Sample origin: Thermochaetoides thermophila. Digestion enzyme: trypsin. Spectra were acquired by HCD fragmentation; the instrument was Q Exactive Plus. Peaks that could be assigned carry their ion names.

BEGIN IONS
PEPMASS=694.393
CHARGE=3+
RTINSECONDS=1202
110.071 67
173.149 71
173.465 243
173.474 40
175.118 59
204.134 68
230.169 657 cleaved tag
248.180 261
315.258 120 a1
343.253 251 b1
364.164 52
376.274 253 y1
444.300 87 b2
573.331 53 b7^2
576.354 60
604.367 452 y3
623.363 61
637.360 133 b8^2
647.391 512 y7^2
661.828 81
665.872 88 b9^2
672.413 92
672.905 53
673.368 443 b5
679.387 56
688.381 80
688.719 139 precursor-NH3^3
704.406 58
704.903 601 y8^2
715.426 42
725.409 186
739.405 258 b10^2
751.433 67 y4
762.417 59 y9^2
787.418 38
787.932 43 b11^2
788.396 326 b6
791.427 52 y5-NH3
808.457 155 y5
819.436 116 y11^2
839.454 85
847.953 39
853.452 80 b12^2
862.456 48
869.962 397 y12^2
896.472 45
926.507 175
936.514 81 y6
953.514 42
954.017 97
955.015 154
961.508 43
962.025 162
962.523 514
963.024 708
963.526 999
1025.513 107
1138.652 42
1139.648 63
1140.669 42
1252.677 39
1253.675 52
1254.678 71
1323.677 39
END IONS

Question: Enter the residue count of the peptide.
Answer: It has 13 residues.

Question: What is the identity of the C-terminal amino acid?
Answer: It is lysine (K).

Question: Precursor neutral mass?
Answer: 2080.157 Da, from (m/z − 1.00728) × 3.

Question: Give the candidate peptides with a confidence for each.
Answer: (tmt)-ITGGN(deam)DK(tmt)QGFPMK(tmt)
Estimated confidence: confident

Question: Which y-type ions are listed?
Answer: y1, y3, y4, y5, y6, y7, y8, y9, y11 and y12.